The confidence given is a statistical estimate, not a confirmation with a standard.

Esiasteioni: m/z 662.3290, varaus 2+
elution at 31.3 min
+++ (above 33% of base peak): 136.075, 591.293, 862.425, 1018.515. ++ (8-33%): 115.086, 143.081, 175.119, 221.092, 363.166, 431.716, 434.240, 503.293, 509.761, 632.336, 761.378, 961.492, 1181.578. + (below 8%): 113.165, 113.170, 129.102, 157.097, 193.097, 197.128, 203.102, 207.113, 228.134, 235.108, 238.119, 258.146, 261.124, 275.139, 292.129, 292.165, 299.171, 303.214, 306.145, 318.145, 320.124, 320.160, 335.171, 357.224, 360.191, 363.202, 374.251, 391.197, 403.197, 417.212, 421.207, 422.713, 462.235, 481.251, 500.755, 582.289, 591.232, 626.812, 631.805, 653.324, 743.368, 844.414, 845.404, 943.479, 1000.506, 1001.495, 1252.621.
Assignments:
y1 +R: 175.119
y2 +K: 303.214
y3 +A: 374.251
y4 +E: 503.293
y5 +E: 632.336
y6 +E: 761.378
y7 +T: 862.425
y7²⁺: 431.716
y8 +V: 961.492
y8²⁺: 481.251
y9 +G: 1018.515
y9²⁺: 509.761
y10 +Y: 1181.578
y10²⁺: 591.293
y11 +A: 1252.621
y11²⁺: 626.812
b2 +AA: 143.081
b3 +Y: 306.145
b4 +G: 363.166
b5 +V: 462.235
y3-NH3: 357.224
y6-H2O: 743.368
y7-H2O: 844.414
y7-NH3: 845.404
y7-H2O²⁺: 422.713
y8-H2O: 943.479
y9-H2O: 1000.506
y9-NH3: 1001.495
y9-H2O²⁺: 500.755
y10-H2O²⁺: 582.289
a2: 115.086
a4: 335.171
a5: 434.240
prec-H2O²⁺: 653.324
int(GV-CO): 129.102
int(GV): 157.097
int(YG-CO): 193.097
int(AY-CO): 207.113
int(YG): 221.092
int(AY): 235.108
int(GVT): 258.146
int(AYG): 292.129
int(YGV): 320.160
int(AYGV): 391.197
int(YGVT): 421.207
imm. Y: 136.075
Candidate: AAYGVTEEEAKR - confident, 99%
PTMs: none; Formula: C56H90N16O21; Matched intensity: 93%; Order not fixed by the main ion series: none

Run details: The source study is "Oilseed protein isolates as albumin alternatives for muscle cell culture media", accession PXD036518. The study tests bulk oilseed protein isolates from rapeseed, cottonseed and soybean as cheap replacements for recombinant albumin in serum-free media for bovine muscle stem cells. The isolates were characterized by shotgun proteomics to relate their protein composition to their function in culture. Sample details: organism: Brassica napus; material: rapeseed protein isolate; extract: alkaline extraction, acid precipitation, soluble at pH 7.2, ultrafiltration 3 kDa. For digestion, trypsin was used. Spectra were recorded on Orbitrap Exploris 480 using HCD fragmentation.